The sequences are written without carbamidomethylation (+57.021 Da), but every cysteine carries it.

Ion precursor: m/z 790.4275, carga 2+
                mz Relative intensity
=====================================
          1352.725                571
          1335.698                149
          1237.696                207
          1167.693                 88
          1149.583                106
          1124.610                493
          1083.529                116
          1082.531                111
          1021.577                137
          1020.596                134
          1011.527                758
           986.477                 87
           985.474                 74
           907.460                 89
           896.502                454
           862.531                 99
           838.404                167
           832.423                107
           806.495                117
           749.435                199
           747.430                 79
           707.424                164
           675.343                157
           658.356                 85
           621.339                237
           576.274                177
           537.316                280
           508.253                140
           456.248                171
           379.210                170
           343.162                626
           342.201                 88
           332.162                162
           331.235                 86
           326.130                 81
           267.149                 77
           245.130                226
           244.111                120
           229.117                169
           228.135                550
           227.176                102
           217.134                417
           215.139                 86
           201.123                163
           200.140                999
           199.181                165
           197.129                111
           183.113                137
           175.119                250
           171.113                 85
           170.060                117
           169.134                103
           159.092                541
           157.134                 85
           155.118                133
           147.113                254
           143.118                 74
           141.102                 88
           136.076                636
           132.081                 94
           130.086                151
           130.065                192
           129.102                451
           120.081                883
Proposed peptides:
  NIDLIDFKLEFGR (0.99)
Molecular formula: C73H114N18O21
Theoretical neutral mass: 1578.8406 Da
Explained intensity: 52%
Backbone bonds with an ion: 10 of 12
Neutral mass: 1578.840 Da
Order not shown by the fragments: N1-I2, F11-G12
Annotation: {"y1+": 175.119, "y3+": 379.210, "y4+": 508.253, "y5+": 621.339, "y6+": 749.435, "y7+": 896.502, "y8+": 1011.527, "y9+": 1124.610, "y10+": 1237.696, "y11+": 1352.725, "b2+": 228.135, "b3+": 343.162, "b4+": 456.248, "y11-NH3+": 1335.698, "a2+": 200.140, "LI-CO internal": 199.181, "ID-CO internal": 201.123, "LI internal": 227.176, "ID internal": 229.117, "IDL internal": 342.201, "imm F": 120.081}

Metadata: Digestion protease: trypsin. Mass spectrometer Q Exactive HF, fragmentation HCD.